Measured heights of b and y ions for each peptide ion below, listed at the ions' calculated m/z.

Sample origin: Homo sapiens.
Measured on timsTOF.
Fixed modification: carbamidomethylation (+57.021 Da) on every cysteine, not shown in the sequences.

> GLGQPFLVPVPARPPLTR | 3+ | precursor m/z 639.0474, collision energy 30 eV
356.193	127	b4
389.251	456	y3
454.277	396	y8++
552.338	516	y10++
583.356	215	y5
600.314	516	b6
601.872	623	y11++
658.414	382	y12++
715.419	711	b14++
731.948	469	y13++
780.475	999	y14++
812.466	516	b8

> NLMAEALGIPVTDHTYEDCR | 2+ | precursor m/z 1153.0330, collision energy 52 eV
450.177	999	y3
630.292	999	b6
843.330	799	y6
913.481	614	b9
1196.464	771	y9

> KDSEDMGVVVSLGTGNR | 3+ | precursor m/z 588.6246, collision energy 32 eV
331.161	174	b3
346.183	310	y3
447.231	510	y4
481.218	426	b9++
504.252	757	y5
575.231	352	b5
617.337	662	y6
704.369	436	y7
706.271	373	b6
763.293	652	b7
803.437	531	y8
862.361	999	b8
902.505	358	y9
961.430	258	b9
1058.595	121	y11
1060.498	121	b10

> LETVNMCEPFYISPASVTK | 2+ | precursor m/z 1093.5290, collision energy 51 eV
557.293	693	b5
688.333	760	b6
689.383	999	y7
802.467	443	y8
977.407	216	b8
1209.651	454	y11

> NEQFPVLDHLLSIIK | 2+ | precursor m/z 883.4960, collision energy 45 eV
244.093	804	b2
372.151	999	b3
519.220	517	b4
616.273	368	b5
686.481	402	y6
715.341	723	b6
823.540	746	y7
938.567	723	y8
1051.651	482	y9
1150.719	425	y10
1193.595	126	b10
1247.772	562	y11
1506.795	666	b13

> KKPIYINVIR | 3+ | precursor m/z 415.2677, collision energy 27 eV
288.203	279	y2
387.271	684	y3
467.334	144	b4
501.314	999	y4
614.398	111	y5
630.397	206	b5
743.481	102	b6
777.462	259	y6
857.524	124	b7
890.546	108	y7

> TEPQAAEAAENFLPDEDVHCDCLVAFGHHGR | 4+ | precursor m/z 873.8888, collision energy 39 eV
506.258	314	y4
563.280	537	y5
727.326	638	b7
781.385	518	y7
783.346	398	y13++
798.363	472	b8
832.880	786	y14++
890.394	629	y15++
1060.955	555	y18++
1117.497	555	y19++
1248.053	999	y21++
1259.554	240	b12

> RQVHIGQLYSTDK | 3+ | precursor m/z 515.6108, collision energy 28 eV
261.151	776	b4++
384.235	490	b3
410.233	972	b7++
466.775	955	b8++
521.294	999	b4
691.400	321	b6
726.367	955	y6
911.447	785	y8

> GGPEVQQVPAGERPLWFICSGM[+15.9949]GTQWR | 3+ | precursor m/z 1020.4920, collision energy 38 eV
341.146	290	b4
440.214	973	b5
679.803	888	y11++
696.331	948	b7
795.400	487	b8
851.439	692	b16++
924.973	410	b17++
1020.483	999	y16++
1020.511	777	b11
1133.557	504	b21++
1211.530	658	y10

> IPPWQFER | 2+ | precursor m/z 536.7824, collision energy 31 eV
451.230	768	y3
579.289	647	y4
765.368	472	y5
862.421	962	y6
959.473	999	y7

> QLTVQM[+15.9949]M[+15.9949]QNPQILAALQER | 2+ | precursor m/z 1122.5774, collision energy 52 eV
304.162	999	y2
432.220	683	y3
442.266	744	b4
545.304	846	y4
616.341	571	y5
687.378	826	y6
717.360	449	b6
800.462	398	y7
1138.658	387	y10
1203.550	102	b10
1252.701	571	y11
1331.608	184	b11

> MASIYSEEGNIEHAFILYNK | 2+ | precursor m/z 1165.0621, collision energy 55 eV
261.156	577	y2
403.201	448	b4
424.219	999	y3
537.303	896	y4
566.264	740	b5
650.387	448	y5
653.296	706	b6
797.456	560	y6
868.493	456	y7
911.382	181	b8
1005.552	190	y8
1134.594	379	y9
1247.678	224	y10
1418.743	370	y12
1461.631	413	b13
1547.785	86	y13